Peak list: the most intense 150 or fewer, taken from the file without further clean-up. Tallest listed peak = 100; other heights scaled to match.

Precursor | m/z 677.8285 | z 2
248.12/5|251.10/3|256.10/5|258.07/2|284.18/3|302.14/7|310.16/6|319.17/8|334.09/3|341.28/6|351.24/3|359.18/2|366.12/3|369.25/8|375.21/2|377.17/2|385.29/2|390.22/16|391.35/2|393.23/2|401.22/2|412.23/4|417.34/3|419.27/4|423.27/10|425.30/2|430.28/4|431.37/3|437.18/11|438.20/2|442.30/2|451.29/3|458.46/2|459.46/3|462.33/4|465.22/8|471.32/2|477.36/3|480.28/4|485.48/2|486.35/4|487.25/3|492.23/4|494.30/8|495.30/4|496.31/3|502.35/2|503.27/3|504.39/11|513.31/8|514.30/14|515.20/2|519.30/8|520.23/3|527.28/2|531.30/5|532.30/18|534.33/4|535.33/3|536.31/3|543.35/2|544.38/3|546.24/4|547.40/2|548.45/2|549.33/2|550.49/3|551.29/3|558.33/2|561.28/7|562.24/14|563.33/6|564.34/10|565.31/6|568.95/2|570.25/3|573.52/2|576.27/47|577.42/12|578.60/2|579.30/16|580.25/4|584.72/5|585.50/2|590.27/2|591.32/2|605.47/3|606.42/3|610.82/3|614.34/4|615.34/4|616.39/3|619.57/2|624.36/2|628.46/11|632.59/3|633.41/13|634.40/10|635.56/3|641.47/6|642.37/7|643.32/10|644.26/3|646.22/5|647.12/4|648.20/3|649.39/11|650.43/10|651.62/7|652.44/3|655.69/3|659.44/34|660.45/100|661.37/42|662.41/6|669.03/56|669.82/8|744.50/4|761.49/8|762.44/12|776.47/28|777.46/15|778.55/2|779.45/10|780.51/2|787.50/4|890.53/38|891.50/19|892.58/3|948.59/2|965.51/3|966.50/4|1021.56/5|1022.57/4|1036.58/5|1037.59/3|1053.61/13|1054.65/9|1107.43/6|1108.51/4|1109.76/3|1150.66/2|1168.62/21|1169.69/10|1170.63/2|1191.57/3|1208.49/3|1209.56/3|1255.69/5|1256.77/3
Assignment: VSDYNVTGEAATK, 99%
Calculated monoisotopic mass: 1353.6412 Da
Bonds covered: 10 of 12
Observed mass: 1353.642 Da
Specificity: one end was not made by the enzyme
Ion assignments: y2 (248.12) | y3 (319.17) | y4 (390.22) | y5 (519.30) | y6 (576.27) | y8 (776.47) | y9 (890.53) | y10 (1053.61) | y11 (1168.62) | y12 (1255.69) | y12++ (628.46) | b3 (302.14) | b4 (465.22) | b5 (579.30) | b7 (779.45) | b9 (965.51) | y5-NH3 (502.35) | y6-H2O (558.33) | b3-H2O (284.18) | b5-H2O (561.28) | b5-NH3 (562.24) | b7-H2O (761.49) | b7-NH3 (762.44) | b12-NH3 (1191.57) | a5 (551.29) | y7-NH3 or b6-H2O (660.45) | prec-H2O++ (669.03) | y4 isotope (391.35) | y5 isotope (520.23) | b5-NH3 isotope (563.33) | y6 isotope (577.42) | b5 isotope (580.25) | y8 isotope (777.46) | b7 isotope (780.51) | y9 isotope (891.50) | y10 isotope (1054.65) | y11 isotope (1169.69) | y12 isotope (1256.77)

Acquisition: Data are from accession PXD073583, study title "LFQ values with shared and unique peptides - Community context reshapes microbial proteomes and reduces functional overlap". Sample details: medium: YCFA medium. The peptides result from digestion with trypsin. The technique used to fragment the peptides was CID. Low-resolution MS/MS; allow 0.5 m/z on fragment masses.